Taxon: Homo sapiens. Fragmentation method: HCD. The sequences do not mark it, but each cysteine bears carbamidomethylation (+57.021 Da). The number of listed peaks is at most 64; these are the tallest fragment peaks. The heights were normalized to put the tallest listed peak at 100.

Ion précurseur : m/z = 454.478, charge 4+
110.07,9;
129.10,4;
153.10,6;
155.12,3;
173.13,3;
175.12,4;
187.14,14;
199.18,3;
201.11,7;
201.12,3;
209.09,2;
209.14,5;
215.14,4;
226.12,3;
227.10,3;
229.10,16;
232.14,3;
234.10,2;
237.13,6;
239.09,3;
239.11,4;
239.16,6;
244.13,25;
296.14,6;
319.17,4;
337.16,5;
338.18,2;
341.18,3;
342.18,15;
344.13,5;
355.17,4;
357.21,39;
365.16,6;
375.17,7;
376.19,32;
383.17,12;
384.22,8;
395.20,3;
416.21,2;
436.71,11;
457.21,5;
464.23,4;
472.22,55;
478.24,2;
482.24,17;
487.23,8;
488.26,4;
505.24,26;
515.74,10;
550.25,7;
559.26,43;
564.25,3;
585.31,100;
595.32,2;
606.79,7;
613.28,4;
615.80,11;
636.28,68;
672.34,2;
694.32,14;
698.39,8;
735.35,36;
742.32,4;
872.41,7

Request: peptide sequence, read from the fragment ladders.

The 4+ precursor ion, m/z 454.478, has neutral mass 1813.883 Da.

Reading the y ions from the C-terminus, with water plus a proton (19.018) as the start:
y1 175.12: +156.10 = R
y2 232.14: +57.02 = G
y3 319.17: +87.03 = S
y4 376.19: +57.02 = G
y5 505.24: +129.05 = E
y6 636.28: +131.04 = M
y7 735.35: +99.07 = V
y8 872.41: +137.06 = H
The last y ion falls 942.48 short of MH+, which corresponds to a stretch that the mass alone does not identify

b series, read from the N-terminus, beginning at a proton (1.007):
b2 244.13: +243.12 = perhaps D + K, or R + S (order unknown)
b3 341.18: +97.05 = P
b4 472.22: +131.04 = M
b5 585.31: +113.09 = L/I
b6 698.39: +113.08 = L/I

b 698.39 plus y 872.41 differs from the neutral mass plus two protons by 245.10 = perhaps M + N (order unknown)

Sequence with mass gaps: [243.12 Da]PMLL[245.10 Da]HVMEGSGR. L stands for leucine or isoleucine, which have the same mass.

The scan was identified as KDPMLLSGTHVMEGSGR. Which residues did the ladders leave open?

243.12 Da is KD, whose residues add up to 243.122.
245.10 Da is SGT, whose residues add up to 245.101.
The whole peptide comes to 1813.881 Da, against 1813.883 measured.

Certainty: 0.99
Matched peaks: {"175.12": "y1", "232.14": "y2", "319.17": "y3", "376.19": "y4", "505.24": "y5", "636.28": "y6", "735.35": "y7", "872.41": "y8", "436.71": "y8++", "487.23": "y9++", "515.74": "y10++", "559.26": "y11++", "615.80": "y12++", "672.34": "y13++", "244.13": "b2", "341.18": "b3", "472.22": "b4", "585.31": "b5", "698.39": "b6", "550.25": "y11-H2O++", "606.79": "y12-H2O++", "226.12": "b2-H2O", "227.10": "b2-NH3", "173.13": "int LS-CO", "201.11": "int PM-CO", "201.12": "int LS", "209.14": "int HV-CO", "229.10": "int PM", "237.13": "int HV", "239.11": "int TH", "296.14": "int GTH", "338.18": "int THV", "342.18": "int PML", "344.13": "int DPM", "383.17": "int SGTH", "457.21": "int DPML", "110.07": "H immonium"}